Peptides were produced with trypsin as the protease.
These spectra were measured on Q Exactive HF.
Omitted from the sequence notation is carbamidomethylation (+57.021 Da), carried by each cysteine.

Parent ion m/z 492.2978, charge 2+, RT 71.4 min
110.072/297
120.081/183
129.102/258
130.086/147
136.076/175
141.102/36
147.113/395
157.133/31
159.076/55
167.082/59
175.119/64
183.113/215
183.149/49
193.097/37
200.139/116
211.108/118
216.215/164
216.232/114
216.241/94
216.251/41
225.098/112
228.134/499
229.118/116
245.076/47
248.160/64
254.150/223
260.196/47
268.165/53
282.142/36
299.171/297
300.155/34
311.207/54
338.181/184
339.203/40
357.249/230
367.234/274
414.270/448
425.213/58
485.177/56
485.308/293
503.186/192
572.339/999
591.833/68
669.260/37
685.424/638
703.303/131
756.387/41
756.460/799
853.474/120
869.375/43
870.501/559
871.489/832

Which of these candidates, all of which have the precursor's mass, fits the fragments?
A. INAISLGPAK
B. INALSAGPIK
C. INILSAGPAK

B. b and y ion matches: 8 for A, 11 for B and 4 for C.

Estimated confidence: 0.99
Fragment ions:
y6	572.339
y8	756.460
y7	685.424
y9	870.501
b2	228.134
y4	414.270
y1	147.113
b3	299.171
y5	485.308
y1-18	129.102
y3	357.249
y1-17	130.086
y9-17	853.474
b2-17	211.108
a2	200.139
SA internal	159.076
GPI internal	268.165
y2	260.196
AGPI internal	339.203
b3-17	282.142